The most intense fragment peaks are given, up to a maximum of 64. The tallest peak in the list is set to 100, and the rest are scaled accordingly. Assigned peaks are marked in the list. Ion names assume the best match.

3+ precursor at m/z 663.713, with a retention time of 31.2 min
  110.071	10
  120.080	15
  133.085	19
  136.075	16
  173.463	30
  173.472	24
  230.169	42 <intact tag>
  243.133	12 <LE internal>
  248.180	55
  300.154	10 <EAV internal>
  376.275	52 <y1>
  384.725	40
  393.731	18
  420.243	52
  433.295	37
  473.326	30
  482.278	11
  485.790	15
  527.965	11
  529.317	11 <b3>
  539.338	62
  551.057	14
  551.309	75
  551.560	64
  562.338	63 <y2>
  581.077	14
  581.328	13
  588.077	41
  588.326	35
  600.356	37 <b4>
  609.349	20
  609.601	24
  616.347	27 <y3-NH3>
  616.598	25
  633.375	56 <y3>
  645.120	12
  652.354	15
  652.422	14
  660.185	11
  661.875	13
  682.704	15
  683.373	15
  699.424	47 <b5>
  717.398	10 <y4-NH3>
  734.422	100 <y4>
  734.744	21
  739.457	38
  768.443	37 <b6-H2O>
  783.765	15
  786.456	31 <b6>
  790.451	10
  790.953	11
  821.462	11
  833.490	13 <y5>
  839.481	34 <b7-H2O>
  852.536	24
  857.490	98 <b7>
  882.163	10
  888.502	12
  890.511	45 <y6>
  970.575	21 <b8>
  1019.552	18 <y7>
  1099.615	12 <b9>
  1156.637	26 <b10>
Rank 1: [+229.1629]-VAEAVSALEGVTAE[+57.0215]K[+229.1629]
Conf.: highly likely, 90%
Modified residues: a TMT 6/10/11-plex tag on the N-terminus, carbamidomethylation on E14 and a TMT 6/10/11-plex tag on K15
Formula: C81[13C]8H151N19[15N]2O29
Calculated monoisotopic mass: 1988.1196 Da
Explained intensity: 44%
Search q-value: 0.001
Source protein: Cytochrome b-c1 complex subunit 2, mitochondrial (CTHT_0007240, G0RYM7)
Protein positions: 407-421
Order taken from the database: V1-E3

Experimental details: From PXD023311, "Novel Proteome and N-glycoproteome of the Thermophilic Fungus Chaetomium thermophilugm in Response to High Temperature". Sample origin: Thermochaetoides thermophila. Sample conditions: strain: CGMCC 3.17990; material: mycelium; medium: CCM medium; time: 3 days growth; temperature: 30, 50 and 55 °C mixed in one TMT set; fraction: 17. Enzyme: trypsin. Which instrument and fragmentation? Q Exactive Plus and HCD.